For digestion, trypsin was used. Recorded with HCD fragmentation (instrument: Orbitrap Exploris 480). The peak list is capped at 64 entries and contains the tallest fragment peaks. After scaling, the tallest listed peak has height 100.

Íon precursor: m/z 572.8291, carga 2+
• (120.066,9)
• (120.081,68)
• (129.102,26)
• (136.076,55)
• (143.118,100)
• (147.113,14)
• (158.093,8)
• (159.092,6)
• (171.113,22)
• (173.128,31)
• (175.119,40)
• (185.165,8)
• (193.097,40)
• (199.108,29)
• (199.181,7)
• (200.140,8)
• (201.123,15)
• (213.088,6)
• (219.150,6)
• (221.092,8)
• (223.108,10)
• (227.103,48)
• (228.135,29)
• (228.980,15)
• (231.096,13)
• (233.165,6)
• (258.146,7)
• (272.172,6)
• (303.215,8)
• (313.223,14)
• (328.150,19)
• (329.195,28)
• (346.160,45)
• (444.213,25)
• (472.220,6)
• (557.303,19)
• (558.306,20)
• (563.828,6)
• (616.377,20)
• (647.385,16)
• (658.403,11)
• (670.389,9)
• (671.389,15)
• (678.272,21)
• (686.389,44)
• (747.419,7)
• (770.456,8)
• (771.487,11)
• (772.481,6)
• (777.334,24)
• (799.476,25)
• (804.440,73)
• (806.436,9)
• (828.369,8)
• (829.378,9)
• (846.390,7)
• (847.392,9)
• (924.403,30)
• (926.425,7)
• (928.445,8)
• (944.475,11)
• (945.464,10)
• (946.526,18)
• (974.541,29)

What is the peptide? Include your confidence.
GIGIGMNTLIR, almost certain, 99%

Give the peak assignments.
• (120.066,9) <unassigned>
• (120.081,68) <unassigned>
• (129.102,26) <unassigned>
• (136.076,55) <unassigned>
• (143.118,100) <a2>
• (147.113,14) <unassigned>
• (158.093,8) <y1-NH3>
• (159.092,6) <unassigned>
• (171.113,22) <b2>
• (173.128,31) <unassigned>
• (175.119,40) <y1>
• (185.165,8) <unassigned>
• (193.097,40) <unassigned>
• (199.108,29) <unassigned>
• (199.181,7) <unassigned>
• (200.140,8) <a3>
• (201.123,15) <unassigned>
• (213.088,6) <unassigned>
• (219.150,6) <unassigned>
• (221.092,8) <unassigned>
• (223.108,10) <unassigned>
• (227.103,48) <unassigned>
• (228.135,29) <b3>
• (228.980,15) <unassigned>
• (231.096,13) <unassigned>
• (233.165,6) <unassigned>
• (258.146,7) <unassigned>
• (272.172,6) <unassigned>
• (303.215,8) <unassigned>
• (313.223,14) <unassigned>
• (328.150,19) <unassigned>
• (329.195,28) <unassigned>
• (346.160,45) <unassigned>
• (444.213,25) <unassigned>
• (472.220,6) <unassigned>
• (557.303,19) <unassigned>
• (558.306,20) <unassigned>
• (563.828,6) <prec-H2O²⁺>
• (616.377,20) <y5>
• (647.385,16) <unassigned>
• (658.403,11) <unassigned>
• (670.389,9) <unassigned>
• (671.389,15) <unassigned>
• (678.272,21) <unassigned>
• (686.389,44) <unassigned>
• (747.419,7) <y6>
• (770.456,8) <unassigned>
• (771.487,11) <unassigned>
• (772.481,6) <unassigned>
• (777.334,24) <unassigned>
• (799.476,25) <unassigned>
• (804.440,73) <y7>
• (806.436,9) <unassigned>
• (828.369,8) <unassigned>
• (829.378,9) <unassigned>
• (846.390,7) <unassigned>
• (847.392,9) <unassigned>
• (924.403,30) <unassigned>
• (926.425,7) <unassigned>
• (928.445,8) <unassigned>
• (944.475,11) <unassigned>
• (945.464,10) <unassigned>
• (946.526,18) <unassigned>
• (974.541,29) <y9>

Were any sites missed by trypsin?
The peptide contains none.

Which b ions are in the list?
b2 and b3.

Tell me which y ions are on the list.
y1, y5, y6, y7 and y9.

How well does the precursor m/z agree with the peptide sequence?
Calc. m/z 572.8290, error +0.2 ppm.